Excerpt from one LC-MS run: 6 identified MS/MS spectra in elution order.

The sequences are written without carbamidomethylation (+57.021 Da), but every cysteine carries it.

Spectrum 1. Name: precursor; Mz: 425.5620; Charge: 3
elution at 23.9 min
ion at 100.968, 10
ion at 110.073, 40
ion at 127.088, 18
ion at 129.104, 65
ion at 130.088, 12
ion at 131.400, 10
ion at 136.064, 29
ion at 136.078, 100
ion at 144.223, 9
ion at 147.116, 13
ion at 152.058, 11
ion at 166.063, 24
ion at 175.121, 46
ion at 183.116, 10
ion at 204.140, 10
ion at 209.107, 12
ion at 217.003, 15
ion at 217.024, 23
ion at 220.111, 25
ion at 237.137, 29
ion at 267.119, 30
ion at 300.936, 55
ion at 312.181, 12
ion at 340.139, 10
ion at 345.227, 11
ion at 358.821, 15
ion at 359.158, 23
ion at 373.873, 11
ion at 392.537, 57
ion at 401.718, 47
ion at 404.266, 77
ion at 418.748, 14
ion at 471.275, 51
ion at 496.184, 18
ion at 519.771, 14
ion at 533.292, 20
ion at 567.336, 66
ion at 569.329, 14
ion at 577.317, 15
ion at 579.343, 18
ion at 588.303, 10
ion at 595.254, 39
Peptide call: VHEDNIYTKR
Match confidence: secure, 99%
Modified residues: none | Formula: C55H87N17O18 | From protein: tRNA uridine(34) hydroxylase (ybfQ, A0A1D2JTH6) | Organism: Brochothrix thermosphacta
Peak annotations:
136.08: immonium Y
404.27: y3+
567.34: y4+
392.54: y9+++
175.12: y1+
110.07: immonium H
595.25: b5+
237.14: b2+
496.18: int. HEDN
519.77: y8++
588.30: y9++

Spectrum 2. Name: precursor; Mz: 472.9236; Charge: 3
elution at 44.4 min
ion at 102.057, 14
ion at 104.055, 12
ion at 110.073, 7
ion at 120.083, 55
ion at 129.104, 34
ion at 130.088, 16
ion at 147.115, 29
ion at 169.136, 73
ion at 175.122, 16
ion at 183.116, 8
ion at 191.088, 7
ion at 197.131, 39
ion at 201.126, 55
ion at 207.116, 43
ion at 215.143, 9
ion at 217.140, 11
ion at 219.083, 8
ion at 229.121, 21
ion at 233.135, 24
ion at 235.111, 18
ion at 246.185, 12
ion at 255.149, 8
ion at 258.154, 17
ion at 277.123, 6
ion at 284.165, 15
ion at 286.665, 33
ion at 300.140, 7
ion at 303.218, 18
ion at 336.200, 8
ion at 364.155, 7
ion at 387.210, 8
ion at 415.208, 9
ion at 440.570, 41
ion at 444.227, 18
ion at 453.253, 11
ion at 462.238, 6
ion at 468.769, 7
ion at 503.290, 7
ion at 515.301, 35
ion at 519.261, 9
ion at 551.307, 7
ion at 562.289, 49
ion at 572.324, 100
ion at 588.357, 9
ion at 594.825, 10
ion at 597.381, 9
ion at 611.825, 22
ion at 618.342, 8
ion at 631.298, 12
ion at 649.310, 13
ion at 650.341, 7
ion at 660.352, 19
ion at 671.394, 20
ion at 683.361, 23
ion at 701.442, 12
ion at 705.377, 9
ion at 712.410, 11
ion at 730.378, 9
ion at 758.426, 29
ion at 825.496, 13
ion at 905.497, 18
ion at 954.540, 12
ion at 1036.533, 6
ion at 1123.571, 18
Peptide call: VESFELDHTIVK
Match confidence: secure, 99%
Modified residues: none | Formula: C64H101N15O21 | From protein: S-ribosylhomocysteine lyase (luxS, A0A1D2LQ15) | Organism: Brochothrix thermosphacta
Peak annotations:
120.08: immonium F
201.13: a2+
129.10: y1-H2O+
147.12: y1+
229.12: b2+
130.09: y1-NH3+
102.06: immonium E
825.50: y7+
954.54: y8+
246.19: y2+
712.41: y6+
594.83: y10++
597.38: y5+
110.07: immonium H
551.31: y9++
650.34: y11-H2O++
468.77: y8-H2O++
364.16: int. ESF
Likely also present: VPVSMFSVGPDRK (3+), giving b2+ 197.13, y2+ 303.22, y4+ 515.30, y5+ 572.32, y6+ 671.39, y7+ 758.43, y8+ 905.50, y9+ 1036.53, y10+ 1123.57

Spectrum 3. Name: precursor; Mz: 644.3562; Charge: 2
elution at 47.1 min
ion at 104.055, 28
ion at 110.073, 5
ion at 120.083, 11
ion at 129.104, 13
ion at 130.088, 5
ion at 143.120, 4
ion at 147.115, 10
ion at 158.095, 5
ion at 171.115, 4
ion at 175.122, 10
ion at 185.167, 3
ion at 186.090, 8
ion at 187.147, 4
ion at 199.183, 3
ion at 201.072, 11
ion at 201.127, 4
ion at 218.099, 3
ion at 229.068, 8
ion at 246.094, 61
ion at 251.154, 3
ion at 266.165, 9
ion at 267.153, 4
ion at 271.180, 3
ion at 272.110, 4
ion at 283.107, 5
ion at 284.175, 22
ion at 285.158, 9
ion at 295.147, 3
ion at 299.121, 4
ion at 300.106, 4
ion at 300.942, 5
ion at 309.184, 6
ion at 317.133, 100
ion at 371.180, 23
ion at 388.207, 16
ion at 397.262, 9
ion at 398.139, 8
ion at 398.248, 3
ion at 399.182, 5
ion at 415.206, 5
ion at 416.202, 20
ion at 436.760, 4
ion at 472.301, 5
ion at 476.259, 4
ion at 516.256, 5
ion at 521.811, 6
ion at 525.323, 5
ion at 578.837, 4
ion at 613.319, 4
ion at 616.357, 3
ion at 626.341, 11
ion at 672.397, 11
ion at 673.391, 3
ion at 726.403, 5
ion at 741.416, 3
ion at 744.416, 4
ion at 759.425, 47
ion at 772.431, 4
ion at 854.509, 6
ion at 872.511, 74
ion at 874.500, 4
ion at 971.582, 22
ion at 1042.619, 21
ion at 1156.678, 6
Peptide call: MNAVISFQLHK
Match confidence: secure, 99%
Modified residues: none | Formula: C58H94N16O15S | From protein: Demethylmenaquinone methyltransferase (menG, A0A1D2JWW0) | Organism: Brochothrix thermosphacta
Peak annotations:
317.13: b3+
872.51: y7+
246.09: b2+
759.43: y6+
104.06: immonium M
284.18: y2+
971.58: y8+
1042.62: y9+
416.20: b4+
388.21: a4+
129.10: y1-H2O+
120.08: immonium F
672.40: y5+
147.12: y1+
285.16: int. NAV
266.17: y2-H2O+
397.26: y3+
186.09: int. NA
229.07: b2-NH3+
521.81: y9++
110.07: immonium H
130.09: y1-NH3+
158.10: int. NA-CO
525.32: y4+
201.13: int. IS
476.26: int. ISFQ
143.12: int. AV-CO
171.12: int. AV
436.76: y7++
299.12: b3-H2O+
300.11: b3-NH3+
578.84: y10++
218.10: a2+
251.15: int. LH
741.42: y6-H2O+
398.25: int. NAVI

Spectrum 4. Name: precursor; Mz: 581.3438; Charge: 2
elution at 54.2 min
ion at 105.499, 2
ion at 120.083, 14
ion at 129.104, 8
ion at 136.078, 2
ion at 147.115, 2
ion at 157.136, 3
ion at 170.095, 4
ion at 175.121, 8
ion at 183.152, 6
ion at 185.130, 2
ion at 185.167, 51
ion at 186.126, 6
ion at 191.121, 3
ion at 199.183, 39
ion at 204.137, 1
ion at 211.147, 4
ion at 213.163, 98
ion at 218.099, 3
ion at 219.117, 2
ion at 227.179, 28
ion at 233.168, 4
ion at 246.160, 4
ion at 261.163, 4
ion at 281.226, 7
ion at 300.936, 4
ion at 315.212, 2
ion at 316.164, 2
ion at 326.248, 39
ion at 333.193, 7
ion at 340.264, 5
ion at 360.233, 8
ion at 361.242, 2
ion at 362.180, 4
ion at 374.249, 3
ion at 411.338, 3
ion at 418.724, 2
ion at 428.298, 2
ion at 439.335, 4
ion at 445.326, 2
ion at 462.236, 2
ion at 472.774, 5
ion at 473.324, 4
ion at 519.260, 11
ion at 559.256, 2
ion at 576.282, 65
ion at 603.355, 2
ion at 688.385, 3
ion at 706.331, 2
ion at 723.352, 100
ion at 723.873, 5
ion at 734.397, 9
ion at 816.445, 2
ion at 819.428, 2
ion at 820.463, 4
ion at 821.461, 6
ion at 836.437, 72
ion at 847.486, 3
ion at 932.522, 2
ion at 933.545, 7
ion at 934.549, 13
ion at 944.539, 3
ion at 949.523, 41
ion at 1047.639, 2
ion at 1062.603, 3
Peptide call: VLILFGGESAR
Match confidence: secure, 99%
Modified residues: none | Formula: C53H88N14O15
Peak annotations:
723.35: y7+
213.16: b2+
836.44: y8+
576.28: y6+
185.17: a2+
949.52: y9+
326.25: b3+
199.18: int. LI-CO
227.18: int. LI
120.08: immonium F
519.26: y5+
175.12: y1+
333.19: y3+
340.26: int. LIL
261.16: int. LF
439.34: b4+
362.18: y7++
233.17: int. LF-CO
246.16: y2+
411.34: a4+
374.25: int. ILF
1062.60: y10+
706.33: y7-NH3+
462.24: y4+
559.26: y6-NH3+
418.72: y8++
316.16: y3-NH3+
Likely also present: FAPIMSEVIR (2+), giving b2+ 219.12, y5+ 603.36, y6+ 734.40, y7+ 847.49, y8+ 944.54

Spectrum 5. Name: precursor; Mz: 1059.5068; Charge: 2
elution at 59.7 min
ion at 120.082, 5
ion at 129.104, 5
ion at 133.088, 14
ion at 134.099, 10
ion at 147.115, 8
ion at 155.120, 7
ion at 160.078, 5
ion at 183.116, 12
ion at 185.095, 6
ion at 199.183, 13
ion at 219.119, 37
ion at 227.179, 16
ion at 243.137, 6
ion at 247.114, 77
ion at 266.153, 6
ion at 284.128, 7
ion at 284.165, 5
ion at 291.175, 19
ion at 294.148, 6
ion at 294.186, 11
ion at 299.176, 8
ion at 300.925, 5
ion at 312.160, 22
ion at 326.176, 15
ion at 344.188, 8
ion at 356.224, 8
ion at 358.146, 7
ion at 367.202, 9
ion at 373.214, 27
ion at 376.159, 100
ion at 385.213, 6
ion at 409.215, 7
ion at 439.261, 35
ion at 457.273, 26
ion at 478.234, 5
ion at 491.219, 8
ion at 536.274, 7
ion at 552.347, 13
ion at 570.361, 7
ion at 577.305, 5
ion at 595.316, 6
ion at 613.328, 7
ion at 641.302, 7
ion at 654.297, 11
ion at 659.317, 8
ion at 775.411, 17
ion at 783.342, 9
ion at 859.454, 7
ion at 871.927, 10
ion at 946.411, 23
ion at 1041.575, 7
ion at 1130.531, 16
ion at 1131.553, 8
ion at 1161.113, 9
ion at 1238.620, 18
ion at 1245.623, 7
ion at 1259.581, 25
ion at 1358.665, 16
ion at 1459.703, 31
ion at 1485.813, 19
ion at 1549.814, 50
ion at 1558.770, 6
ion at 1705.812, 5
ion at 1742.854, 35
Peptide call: M[Oxidation]VEPSVTVEALYENMDFK
Match confidence: secure, 99%
Modified residues: oxidation on M1 | Formula: C93H144N20O32S2 | From protein: HPr kinase/phosphorylase (hprK, A0A2X0QPX5) | Organism: Brochothrix thermosphacta
Peak annotations:
376.16: b3+
247.11: b2+
219.12: a2+
1742.85: y15+
1459.70: y12+
1259.58: y10+
946.41: y7+
312.16: b3-CH4SO+
1130.53: y9+
326.18: int. VEP
183.12: b2-CH4SO+
294.19: y2+
654.30: y5+
871.93: y15++
783.34: y6+
659.32: b6+
147.12: y1+
358.15: b3-H2O+
409.22: y3+
613.33: int. PSVTVE
641.30: b6-H2O+
1558.77: y13+
385.21: int. PSVT
266.15: int. PSV-H2O
185.10: int. PS
595.32: b6-CH4SO+
284.17: int. PSV
120.08: immonium F
129.10: y1-H2O+

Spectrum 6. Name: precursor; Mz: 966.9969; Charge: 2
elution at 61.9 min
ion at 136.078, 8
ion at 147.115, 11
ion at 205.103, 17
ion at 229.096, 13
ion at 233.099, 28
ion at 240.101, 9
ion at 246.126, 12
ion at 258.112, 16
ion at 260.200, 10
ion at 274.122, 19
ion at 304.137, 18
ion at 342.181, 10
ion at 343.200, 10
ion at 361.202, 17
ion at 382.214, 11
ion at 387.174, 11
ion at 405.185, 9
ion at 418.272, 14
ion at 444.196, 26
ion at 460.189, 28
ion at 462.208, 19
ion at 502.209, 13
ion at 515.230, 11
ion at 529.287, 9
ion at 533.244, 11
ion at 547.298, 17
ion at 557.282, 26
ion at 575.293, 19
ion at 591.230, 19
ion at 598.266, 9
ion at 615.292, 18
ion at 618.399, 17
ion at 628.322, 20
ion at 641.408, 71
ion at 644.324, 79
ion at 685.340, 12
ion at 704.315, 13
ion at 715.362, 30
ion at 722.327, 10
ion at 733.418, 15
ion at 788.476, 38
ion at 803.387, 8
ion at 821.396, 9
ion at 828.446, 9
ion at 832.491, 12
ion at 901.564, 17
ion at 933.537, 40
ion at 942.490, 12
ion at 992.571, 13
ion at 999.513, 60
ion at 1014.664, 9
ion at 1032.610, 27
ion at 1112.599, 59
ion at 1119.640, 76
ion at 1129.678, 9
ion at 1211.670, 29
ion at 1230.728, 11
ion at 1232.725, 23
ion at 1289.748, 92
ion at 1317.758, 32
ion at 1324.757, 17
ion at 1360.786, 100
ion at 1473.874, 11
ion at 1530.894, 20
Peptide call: EQYGMLVLGNLAPGEWR
Match confidence: secure, 99%
Modified residues: none | Formula: C87H133N23O25S | From protein: Pseudouridine synthase (rluB, A0A1D2LJ05) | Organism: Brochothrix thermosphacta
Peak annotations:
644.32: y5+
999.51: y9+
1112.60: y10+
715.36: y6+
1211.67: y11+
460.19: b4-H2O+
591.23: b5-H2O+
1324.76: y12+
361.20: y2+
258.11: b2+
704.32: b6-H2O+
942.49: y8+
722.33: b6+
828.45: y7+
821.40: b7+
240.10: b2-H2O+
803.39: b7-H2O+
136.08: immonium Y

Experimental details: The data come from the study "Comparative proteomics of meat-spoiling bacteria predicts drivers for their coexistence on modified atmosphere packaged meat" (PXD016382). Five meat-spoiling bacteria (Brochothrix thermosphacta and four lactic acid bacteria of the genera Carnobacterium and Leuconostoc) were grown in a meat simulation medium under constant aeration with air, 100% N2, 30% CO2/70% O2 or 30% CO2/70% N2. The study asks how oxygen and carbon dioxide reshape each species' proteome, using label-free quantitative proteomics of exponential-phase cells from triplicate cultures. Sample conditions: material: bacterial cells; medium: meat simulation medium; time: exponential growth phase. Proteins were proteolysed with trypsin. Which instrument and fragmentation? Q Exactive HF-X and HCD.